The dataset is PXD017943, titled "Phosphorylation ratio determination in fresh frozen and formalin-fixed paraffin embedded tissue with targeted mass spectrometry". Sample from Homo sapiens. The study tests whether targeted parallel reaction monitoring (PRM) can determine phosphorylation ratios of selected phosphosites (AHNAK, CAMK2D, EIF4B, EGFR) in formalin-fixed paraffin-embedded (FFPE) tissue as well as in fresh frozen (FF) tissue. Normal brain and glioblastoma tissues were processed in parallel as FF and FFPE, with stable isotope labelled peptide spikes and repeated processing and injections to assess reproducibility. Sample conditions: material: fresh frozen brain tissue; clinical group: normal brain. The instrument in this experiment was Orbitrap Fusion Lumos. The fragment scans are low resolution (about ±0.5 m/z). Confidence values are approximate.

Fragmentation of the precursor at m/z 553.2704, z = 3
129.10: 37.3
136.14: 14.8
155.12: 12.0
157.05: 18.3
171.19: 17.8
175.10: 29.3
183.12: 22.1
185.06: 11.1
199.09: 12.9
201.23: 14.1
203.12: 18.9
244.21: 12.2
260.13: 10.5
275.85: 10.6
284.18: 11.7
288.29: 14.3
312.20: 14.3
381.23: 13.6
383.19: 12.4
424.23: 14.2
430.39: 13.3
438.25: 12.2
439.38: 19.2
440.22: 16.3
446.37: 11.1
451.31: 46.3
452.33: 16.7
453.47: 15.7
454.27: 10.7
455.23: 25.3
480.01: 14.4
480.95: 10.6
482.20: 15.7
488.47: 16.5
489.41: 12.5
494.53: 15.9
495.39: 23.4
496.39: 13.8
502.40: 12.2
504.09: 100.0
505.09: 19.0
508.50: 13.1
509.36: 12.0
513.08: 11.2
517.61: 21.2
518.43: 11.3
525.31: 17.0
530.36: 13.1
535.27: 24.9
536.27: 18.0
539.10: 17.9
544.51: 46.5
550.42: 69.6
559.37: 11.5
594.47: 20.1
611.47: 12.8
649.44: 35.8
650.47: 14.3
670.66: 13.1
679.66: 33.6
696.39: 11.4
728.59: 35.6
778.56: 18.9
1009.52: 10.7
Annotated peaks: immonium Y (136.14); y1 or a2 (175.10); b2-H2O (185.06); b2 (203.12); b3 (260.13); y4++ (275.85); y2 (288.29); y3 (451.31); y3 13C (452.33); y4 (550.42); y10-H3PO4++ (594.47); y5 (649.44); y5 13C (650.47); y12-H3PO4++ (679.66); b6 (696.39); y12++ (728.59); y6 (778.56); b9 (1009.52)
Proposed peptide: SDGLRS(ph)PSEVVYLR (prob. 85%) or SDGLRSPS(ph)EVVYLR (prob. 15%)
Too few site-determining ions to place the modification firmly.
PTMs: phosphorylation on S6; Formula: C68H113N20O26P; Precursor error: +1.3 ppm; Backbone bonds with an ion: 8 of 13; Protein match: Metal transporter CNNM1 (CNNM1, Q9NRU3); Observed mass: 1656.789 Da; Order taken from the database: S1-D2, L4-S6, P7-S8, L13-R14